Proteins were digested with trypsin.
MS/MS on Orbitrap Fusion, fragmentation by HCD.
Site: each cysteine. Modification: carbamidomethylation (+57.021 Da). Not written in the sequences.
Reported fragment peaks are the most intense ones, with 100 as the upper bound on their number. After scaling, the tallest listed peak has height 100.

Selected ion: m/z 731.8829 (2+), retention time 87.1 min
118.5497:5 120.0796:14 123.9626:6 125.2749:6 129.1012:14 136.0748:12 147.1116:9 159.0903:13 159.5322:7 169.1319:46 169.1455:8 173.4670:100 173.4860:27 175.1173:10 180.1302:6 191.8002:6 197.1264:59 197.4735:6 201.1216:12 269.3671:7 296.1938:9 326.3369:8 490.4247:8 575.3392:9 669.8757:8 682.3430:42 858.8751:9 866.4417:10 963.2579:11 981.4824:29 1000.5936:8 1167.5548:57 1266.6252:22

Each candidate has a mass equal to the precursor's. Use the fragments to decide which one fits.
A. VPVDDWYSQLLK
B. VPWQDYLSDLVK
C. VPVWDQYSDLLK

C, i.e. VPVWDQYSDLLK.

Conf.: 99%
Ion assignments: 147.1116 [y1], 575.3392 [y5], 981.4824 [y8], 1167.5548 [y9], 1266.6252 [y10], 682.3430 [y11^2], 197.1264 [b2], 296.1938 [b3], 129.1012 [y1-18], 169.1319 [a2], 136.0748 [imm Y], 159.0903 [imm W]